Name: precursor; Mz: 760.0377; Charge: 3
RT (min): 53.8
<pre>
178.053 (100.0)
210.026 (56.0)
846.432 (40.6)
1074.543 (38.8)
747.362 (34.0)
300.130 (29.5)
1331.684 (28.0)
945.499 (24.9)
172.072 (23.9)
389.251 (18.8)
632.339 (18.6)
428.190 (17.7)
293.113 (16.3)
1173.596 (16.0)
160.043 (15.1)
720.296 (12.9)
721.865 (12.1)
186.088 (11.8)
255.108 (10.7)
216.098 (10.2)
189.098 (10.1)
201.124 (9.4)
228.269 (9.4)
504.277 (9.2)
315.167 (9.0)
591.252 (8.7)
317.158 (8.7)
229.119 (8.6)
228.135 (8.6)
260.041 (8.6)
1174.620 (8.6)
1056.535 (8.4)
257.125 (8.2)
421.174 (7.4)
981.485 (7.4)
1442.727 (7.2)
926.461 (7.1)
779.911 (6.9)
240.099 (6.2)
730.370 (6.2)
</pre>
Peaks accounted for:
172.072 → b2+
186.088 → internal GQ
201.124 → internal TV
228.135 → internal VQ
229.119 → internal EV
257.125 → internal QQ
293.113 → internal YE
300.130 → b3+
389.251 → y4+
421.174 → internal QYE
428.190 → b4+
504.277 → y5+
591.252 → b5+
632.339 → y6+
720.296 → b6+
721.865 → y14-NH3++
730.370 → y14++
747.362 → y7+
779.911 → y15++
846.432 → y8+
945.499 → y9+
981.485 → y18-NH3++
1056.535 → y10-H2O+
1074.543 → y10+
1331.684 → y13+
1442.727 → y14-NH3+
Call: [Carbamidomethyl]-GGQQYEVQGTVEVVDQDGGKK (moderate)
Measured neutral mass: 2277.091 Da

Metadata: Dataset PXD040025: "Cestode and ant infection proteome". The sample was prepared from Temnothorax nylanderi. The digesting enzyme was trypsin. Which instrument and fragmentation? Q Exactive HF and HCD.